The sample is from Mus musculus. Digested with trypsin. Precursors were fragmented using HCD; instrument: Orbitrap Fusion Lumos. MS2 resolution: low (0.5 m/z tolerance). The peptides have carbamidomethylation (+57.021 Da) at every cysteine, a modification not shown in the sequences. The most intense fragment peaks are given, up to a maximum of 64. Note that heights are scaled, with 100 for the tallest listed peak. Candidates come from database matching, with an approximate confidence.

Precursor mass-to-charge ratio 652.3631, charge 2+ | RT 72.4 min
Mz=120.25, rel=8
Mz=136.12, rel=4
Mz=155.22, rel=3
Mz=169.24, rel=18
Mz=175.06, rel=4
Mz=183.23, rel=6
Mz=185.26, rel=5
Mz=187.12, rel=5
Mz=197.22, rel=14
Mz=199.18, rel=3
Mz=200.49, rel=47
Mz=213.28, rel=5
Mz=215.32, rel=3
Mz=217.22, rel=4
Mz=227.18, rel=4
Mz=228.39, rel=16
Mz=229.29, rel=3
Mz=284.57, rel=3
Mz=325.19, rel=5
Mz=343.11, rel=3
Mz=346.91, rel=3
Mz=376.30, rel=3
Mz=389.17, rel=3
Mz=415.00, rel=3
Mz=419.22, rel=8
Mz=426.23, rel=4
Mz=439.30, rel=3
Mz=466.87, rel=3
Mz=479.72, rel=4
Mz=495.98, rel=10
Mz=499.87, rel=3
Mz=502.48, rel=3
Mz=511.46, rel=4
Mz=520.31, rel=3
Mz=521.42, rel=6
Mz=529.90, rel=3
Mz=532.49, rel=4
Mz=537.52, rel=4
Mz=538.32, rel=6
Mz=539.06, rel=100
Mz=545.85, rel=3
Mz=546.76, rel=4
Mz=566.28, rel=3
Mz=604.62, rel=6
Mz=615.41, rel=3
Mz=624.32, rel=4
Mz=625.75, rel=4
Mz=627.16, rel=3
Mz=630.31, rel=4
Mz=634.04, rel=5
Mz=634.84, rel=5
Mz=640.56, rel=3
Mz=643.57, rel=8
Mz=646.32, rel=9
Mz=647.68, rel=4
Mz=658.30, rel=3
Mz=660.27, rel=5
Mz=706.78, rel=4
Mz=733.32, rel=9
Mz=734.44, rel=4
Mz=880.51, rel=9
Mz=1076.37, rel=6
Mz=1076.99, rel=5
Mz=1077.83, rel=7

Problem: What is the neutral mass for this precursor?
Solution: (m/z − 1.00728) × 2 = 1302.712 Da.

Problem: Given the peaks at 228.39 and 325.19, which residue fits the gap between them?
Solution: The observed gap, 96.80, agrees with the residue mass of proline (P), 97.05.

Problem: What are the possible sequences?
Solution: NLPVFSNLPFR
Assignment confidence: 0.99

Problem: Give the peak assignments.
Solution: 120.25 imm F | 175.06 y1+ | 200.49 a2+ | 228.39 b2+ | 325.19 b3+ | 419.22 y3+ | 532.49 y4+ | 539.06 y9++ | 643.57 precursor-H2O++ | 646.32 y5+ | 658.30 b6+ | 733.32 y6+ | 734.44 y6+ M+1 | 880.51 y7+

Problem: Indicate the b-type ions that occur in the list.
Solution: b2, b3 and b6.

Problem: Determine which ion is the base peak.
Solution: Peak at m/z 539.06, assigned y9++: the last 9 residues (PVFSNLPFR), charge 2+.